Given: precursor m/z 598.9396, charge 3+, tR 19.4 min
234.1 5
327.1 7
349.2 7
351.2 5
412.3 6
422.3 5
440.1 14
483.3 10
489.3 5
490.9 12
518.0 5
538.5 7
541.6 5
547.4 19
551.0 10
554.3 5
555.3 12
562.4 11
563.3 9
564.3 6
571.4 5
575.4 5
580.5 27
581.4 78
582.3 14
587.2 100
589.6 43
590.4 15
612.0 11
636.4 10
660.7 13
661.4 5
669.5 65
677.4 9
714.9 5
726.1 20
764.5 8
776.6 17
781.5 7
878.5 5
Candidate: ENTLDESKNSDNVN[Deamidated]SK (very likely) or ENTLDESKNSDN[Deamidated]VNSK (long shot)
The peaks do not settle the modification site.
Modified residues: deamidation on N14 | Calculated mass: 1793.7915 Da | Cleavages seen: 11 of 15 | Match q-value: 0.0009 | Protein match: peptidylprolyl isomerase (prsA, Q185D5) | Position in protein: 9-24 | Taxon: Clostridioides difficile | Precursor neutral mass: 1793.797 Da | Order not fixed by the main ion series: E1-N2, S7-K8, N12-V13, S15-K16
Interpreted peaks (first sequence): 234.1: y(2), 349.2: y(3), 562.4: y(5), 677.4: y(6), 764.5: y(7), 878.5: y(8), 440.1: y(8)++, 547.4: y(10)++, 612.0: y(11)++, 669.5: y(12)++, 726.1: y(13)++, 776.6: y(14)++, 781.5: b(14)++, 327.1: b(3)-H2O, 555.3: b(5)-H2O, 551.0: b(10)-H2O++, 714.9: b(13)-H2O++

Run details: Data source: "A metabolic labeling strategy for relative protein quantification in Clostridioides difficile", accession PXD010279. The specimen is from Clostridioides difficile 630. Cytosolic protein from sonicated cells, 14N sample mixed 1:1 with 15N heavy standard, SDS-PAGE with 10 gel slices, in-gel trypsin digestion, iRT peptides; nanoLC C18 80 min gradient, LTQ Orbitrap Velos Pro, top-20 DDA. Conditions of this sample: strain: 630Δerm; material: cells; extract: cytosolic protein fraction; medium: brain heart infusion (BHI) complex medium; time: late exponential phase; internal standard: 15N-labelled cells grown on 15N-CDCM. Protease for the digest: trypsin. The measurements used LTQ Orbitrap Velos as the mass spectrometer and CID for fragmentation. The fragment scans are low resolution (about ±0.5 m/z).